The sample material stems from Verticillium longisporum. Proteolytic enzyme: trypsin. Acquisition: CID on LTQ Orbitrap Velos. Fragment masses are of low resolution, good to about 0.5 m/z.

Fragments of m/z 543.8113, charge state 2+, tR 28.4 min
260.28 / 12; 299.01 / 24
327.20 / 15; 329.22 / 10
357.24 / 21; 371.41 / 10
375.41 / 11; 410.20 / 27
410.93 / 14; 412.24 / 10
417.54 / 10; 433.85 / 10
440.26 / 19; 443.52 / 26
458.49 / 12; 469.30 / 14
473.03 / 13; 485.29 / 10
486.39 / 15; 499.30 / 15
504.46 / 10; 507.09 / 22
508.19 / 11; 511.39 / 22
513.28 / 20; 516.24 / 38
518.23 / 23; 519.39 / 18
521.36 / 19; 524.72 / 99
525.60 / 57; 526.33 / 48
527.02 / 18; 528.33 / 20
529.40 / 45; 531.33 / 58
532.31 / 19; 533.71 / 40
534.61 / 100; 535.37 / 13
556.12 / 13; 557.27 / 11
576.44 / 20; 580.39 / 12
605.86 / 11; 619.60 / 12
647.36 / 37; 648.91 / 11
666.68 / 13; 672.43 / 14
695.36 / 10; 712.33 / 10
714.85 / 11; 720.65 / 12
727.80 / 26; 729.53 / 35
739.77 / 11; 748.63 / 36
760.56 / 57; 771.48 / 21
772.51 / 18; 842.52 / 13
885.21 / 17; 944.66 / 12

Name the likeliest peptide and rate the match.
AAAILANSDLK (99%)

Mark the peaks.
260.28: y2, 327.20: b4, 375.41: y3, 440.26: b5, 473.03: y9^2, 511.39: b6, 534.61: parent-18^2, 576.44: y5, 647.36: y6, 695.36: b8-17, 760.56: y7, 944.66: y9